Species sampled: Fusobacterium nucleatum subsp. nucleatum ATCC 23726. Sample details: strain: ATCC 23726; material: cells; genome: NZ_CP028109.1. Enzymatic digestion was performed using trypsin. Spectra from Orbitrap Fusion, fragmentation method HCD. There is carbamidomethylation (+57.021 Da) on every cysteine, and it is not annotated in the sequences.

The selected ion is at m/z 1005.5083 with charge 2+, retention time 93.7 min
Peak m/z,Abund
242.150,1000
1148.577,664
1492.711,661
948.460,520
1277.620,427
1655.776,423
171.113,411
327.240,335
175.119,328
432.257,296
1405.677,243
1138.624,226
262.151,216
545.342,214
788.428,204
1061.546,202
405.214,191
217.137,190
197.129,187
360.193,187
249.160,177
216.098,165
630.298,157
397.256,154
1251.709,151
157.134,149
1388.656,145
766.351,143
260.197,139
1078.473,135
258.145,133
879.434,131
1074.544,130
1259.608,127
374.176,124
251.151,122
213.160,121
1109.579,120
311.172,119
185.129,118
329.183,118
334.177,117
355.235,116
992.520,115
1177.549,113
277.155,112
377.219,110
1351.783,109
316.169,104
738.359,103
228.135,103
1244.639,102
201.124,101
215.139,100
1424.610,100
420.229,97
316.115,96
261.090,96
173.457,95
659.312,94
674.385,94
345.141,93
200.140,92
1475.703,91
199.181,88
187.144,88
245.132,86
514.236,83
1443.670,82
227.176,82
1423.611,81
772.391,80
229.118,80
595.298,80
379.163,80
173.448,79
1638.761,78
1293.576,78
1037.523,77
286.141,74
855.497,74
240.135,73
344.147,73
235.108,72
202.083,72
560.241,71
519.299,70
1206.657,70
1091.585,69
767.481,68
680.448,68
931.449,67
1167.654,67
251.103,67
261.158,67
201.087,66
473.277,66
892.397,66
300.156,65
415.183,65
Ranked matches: {"IGAIYSQESICNELGISR": "90%"}
Calculated mass: 2008.9888 Da
Matched intensity: 55%
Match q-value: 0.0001
Source protein: FCD domain protein (HMPREF0397_1554, D5REB9)
Labelled peaks:
ion	m/z
internal-AI-CO	157.134
b2	171.113
y1	175.119
internal-AI	185.129
internal-SI	201.124
internal-SQ	216.098
internal-GIS-H2O	240.135
b3	242.150
internal-IY-CO	249.160
internal-YS	251.103
internal-GIS	258.145
y2	262.151
internal-IY	277.155
internal-ELG	300.156
a4	327.240
internal-SQE	345.141
b4	355.235
internal-YSQ	379.163
internal-GAIY	405.214
y4	432.257
y5	545.342
y6	674.385
y7	788.428
b9-H2O	931.449
y8	948.460
y9	1061.546
y10	1148.577
y11-H2O	1259.608
y11	1277.620
y12-NH3	1388.656
y12	1405.677
y13	1492.711
y14-NH3	1638.761
y14	1655.776